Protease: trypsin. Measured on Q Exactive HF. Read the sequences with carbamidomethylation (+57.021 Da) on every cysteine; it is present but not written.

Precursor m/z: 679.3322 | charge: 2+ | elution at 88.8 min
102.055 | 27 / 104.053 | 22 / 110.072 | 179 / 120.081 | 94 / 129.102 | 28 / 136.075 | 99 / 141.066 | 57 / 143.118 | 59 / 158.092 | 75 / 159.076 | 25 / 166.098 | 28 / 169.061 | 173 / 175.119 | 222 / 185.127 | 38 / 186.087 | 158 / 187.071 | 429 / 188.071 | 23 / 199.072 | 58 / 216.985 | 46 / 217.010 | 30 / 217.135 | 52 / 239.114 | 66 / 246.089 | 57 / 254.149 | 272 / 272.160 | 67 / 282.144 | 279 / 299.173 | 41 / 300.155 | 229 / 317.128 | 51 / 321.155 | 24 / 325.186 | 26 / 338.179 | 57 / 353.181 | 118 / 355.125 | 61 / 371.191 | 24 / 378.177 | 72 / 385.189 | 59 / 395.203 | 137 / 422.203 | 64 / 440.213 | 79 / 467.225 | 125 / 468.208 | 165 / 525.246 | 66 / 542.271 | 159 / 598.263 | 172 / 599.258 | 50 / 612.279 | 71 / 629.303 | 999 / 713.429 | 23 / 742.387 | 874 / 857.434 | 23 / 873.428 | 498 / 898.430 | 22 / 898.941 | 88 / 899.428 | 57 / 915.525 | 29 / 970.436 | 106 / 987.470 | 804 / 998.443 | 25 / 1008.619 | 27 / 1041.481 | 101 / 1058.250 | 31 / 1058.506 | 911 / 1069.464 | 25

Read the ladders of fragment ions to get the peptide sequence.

The precursor has m/z 679.3322 and charge 2+, which gives a neutral mass of 1356.650 Da.

The y series goes from the C-terminus, and its starting value is water plus a proton (19.018):
y1 175.119: +156.101 = R
y2 338.179: +163.060 = Y
y3 395.203: +57.024 = G
y4 542.271: +147.068 = F
y5 629.303: +87.032 = S
y6 742.387: +113.084 = L/I
y7 873.428: +131.041 = M
y8 987.470: +114.042 = N
y9 1058.506: +71.036 = A
Step from the final y ion to the whole peptide (MH+): 299.15 = a gap (could be L/I + W, in either order)

For the b series, read from the N-terminus and start from a proton (1.007):
b? 187.071: +186.064 = a gap (could be W, or A + D, or E + G, in either order)
b? 300.155: +113.084 = L/I
b? 371.191: +71.036 = A

What the steps support is (186.064 Da)LANMLSFGYR; they leave the rest open. L stands for leucine or isoleucine, which have the same mass.

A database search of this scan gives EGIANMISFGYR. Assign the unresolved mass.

EG weighs 186.064, for the gap of 186.064.
Peptide mass: 1356.650 Da (calculated).

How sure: 99%
What each peak is:
| m/z | ion |
|---|---|
| 629.303 | y5 |
| 1058.506 | y9 |
| 742.387 | y6 |
| 987.470 | y8 |
| 873.428 | y7 |
| 187.071 | b2 |
| 282.144 | b3-H2O |
| 300.155 | b3 |
| 175.119 | y1 |
| 169.061 | b2-H2O |
| 598.263 | b6-H2O |
| 468.208 | b5-NH3 |
| 542.271 | y4 |
| 186.087 | AN internal |
| 395.203 | y3 |
| 467.225 | b5-H2O |
| 353.181 | b4-H2O |
| 970.436 | y8-NH3 |
| 1041.481 | y9-NH3 |
| 136.075 | imm. Y |
| 120.081 | imm. F |
| 158.092 | y1-NH3 |
| 378.177 | y3-NH3 |
| 612.279 | y5-NH3 |
| 272.160 | a3 |
| 525.246 | y4-NH3 |
| 246.089 | NM internal |
| 338.179 | y2 |
| 317.128 | ANM internal |
| 299.173 | IAN internal |
| 185.127 | IA internal |
| 102.055 | a1 |
| 159.076 | a2 |
| 321.155 | y2-NH3 |
| 371.191 | b4 |
| 104.053 | imm. M |